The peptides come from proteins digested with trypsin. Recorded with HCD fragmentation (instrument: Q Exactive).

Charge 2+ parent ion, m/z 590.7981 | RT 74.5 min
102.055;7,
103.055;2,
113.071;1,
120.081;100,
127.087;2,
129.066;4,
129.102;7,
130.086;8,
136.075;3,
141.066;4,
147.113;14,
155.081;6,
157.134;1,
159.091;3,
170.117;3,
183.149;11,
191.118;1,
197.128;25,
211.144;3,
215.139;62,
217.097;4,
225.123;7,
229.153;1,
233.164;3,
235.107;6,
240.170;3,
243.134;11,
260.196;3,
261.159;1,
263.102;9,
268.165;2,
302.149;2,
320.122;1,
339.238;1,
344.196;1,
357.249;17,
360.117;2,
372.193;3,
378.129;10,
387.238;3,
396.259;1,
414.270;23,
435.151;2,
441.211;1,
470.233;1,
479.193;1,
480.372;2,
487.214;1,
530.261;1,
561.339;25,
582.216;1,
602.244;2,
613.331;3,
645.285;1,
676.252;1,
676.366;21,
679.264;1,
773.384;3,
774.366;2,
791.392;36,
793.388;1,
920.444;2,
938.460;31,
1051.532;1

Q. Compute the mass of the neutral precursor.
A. In daltons, 1179.582, from (m/z − 1.00728) × 2.

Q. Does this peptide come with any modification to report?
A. Yes, as follows: deamidation on N4.

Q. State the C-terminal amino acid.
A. K = lysine.

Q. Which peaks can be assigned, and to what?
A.
147.113 y(1)
260.196 y(2)
357.249 y(3)
414.270 y(4)
561.339 y(5)
676.366 y(6)
791.392 y(7)
938.460 y(8)
243.134 b(2)
129.102 y(1)-H2O
130.086 y(1)-NH3
339.238 y(3)-H2O
396.259 y(4)-H2O
773.384 y(7)-H2O
774.366 y(7)-NH3
920.444 y(8)-H2O
225.123 b(2)-H2O
372.193 b(3)-H2O
487.214 b(4)-H2O
602.244 b(5)-H2O
102.055 a(1)
215.139 a(2)
127.087 GP-CO internal
155.081 GP internal
183.149 PI-CO internal
211.144 PI internal
233.164 LF-CO internal
235.107 FN[+0.9840]-CO internal
261.159 LF internal
263.102 FN[+0.9840] internal
268.165 GPI internal
302.149 FGP internal
320.122 DFG internal
378.129 FN[+0.9840]D internal
435.151 N[+0.9840]DFG internal
120.081 imm F

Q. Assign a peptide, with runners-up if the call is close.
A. ELFN[+0.9840]DFGPIK, confident, 99%

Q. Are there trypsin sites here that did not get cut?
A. No missed cleavages.

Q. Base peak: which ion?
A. The peak at m/z 120.081 is imm F: the immonium ion of phenylalanine.

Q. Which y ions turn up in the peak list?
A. y1, y2, y3, y4, y5, y6, y7 and y8.